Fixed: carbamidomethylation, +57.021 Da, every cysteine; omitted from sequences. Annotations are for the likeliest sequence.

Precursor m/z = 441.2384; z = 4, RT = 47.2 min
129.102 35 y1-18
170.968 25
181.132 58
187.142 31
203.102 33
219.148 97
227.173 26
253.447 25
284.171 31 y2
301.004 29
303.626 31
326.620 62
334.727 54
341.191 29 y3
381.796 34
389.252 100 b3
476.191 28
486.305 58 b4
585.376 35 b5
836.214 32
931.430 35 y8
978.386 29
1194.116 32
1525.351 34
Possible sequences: {"KFIPVFVTENM[+15.9949]VGHK": "good"}
Molecular formula: C82H128N20O21S; Precursor error: -2.2 ppm; Cleavages seen: 6 of 14; From protein: Small ribosomal subunit protein uS19 (rpsS, A0A0K2G9L0); Protein's organism: Nitrospira moscoviensis; Measured neutral mass: 1760.924 Da

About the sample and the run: Source species: Nitrospira moscoviensis. Recorded for this sample: run type: fraction series; strain: M-1; genome: NZ_CP011801.1; material: cells; medium: NOB mineral salts medium with nitrite; setting: membrane bioreactor, steady state; extract: soluble protein fraction, high pH reversed-phase fractionated; fraction: high pH fraction 7. The proteins were cleaved with trypsin. Instrument = Q Exactive.